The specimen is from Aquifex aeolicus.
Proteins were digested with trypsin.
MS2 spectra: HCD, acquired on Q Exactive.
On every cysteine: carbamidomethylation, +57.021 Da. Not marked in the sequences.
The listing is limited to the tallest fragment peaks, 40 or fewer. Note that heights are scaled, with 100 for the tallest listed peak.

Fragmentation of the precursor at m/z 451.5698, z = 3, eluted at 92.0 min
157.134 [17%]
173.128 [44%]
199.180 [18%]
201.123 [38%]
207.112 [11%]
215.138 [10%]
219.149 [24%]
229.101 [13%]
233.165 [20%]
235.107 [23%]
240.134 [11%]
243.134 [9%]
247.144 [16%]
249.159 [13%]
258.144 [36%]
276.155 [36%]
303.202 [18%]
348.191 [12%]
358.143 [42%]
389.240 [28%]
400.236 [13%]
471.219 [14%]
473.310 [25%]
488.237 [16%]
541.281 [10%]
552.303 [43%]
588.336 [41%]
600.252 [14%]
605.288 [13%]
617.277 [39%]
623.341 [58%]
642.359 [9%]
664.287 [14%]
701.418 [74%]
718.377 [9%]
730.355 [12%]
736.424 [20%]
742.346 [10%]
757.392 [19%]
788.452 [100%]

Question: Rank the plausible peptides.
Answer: KMPMELAYIEK 0.99

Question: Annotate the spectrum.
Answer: 258.144 y2-H2O | 276.155 y2 | 348.191 int LAY | 358.143 int PME | 389.240 y3 | 488.237 b4 | 552.303 y4 | 600.252 b5-NH3 | 617.277 b5 | 623.341 y5 | 736.424 y6
Another precursor seems to contribute: LSLDGIGVK (2+, m/z 451.27): 201.123 b2 | 303.202 y3 | 473.310 y5 | 588.336 y6 | 701.418 y7 | 788.452 y8